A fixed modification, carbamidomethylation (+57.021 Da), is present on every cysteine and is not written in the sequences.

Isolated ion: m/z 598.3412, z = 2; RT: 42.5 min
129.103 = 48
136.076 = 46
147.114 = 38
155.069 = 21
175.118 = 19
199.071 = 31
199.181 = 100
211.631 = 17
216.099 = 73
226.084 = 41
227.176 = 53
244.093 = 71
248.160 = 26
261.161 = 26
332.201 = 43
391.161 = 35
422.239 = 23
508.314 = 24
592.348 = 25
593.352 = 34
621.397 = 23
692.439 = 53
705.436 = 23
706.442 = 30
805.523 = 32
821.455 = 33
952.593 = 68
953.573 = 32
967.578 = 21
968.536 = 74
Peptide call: NEFLALFLTK (secure, 99%)
Mods: none
Precursor mass error: +2.5 ppm
Explained intensity: 47%
Backbone bonds with an ion: 7 of 9
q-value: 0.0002
Neutral mass: 1194.668 Da
Explained peaks: 129.10 (y1-H2O+) | 147.11 (y1+) | 216.10 (a2+) | 226.08 (b2-H2O+) | 244.09 (b2+) | 248.16 (y2+) | 261.16 (FL internal) | 391.16 (b3+) | 508.31 (y4+) | 621.40 (y5+) | 692.44 (y6+) | 805.52 (y7+) | 952.59 (y8+)

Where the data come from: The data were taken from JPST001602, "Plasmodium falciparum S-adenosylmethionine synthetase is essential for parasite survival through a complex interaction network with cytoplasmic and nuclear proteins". The digestion used trypsin. Acquired with HCD fragmentation.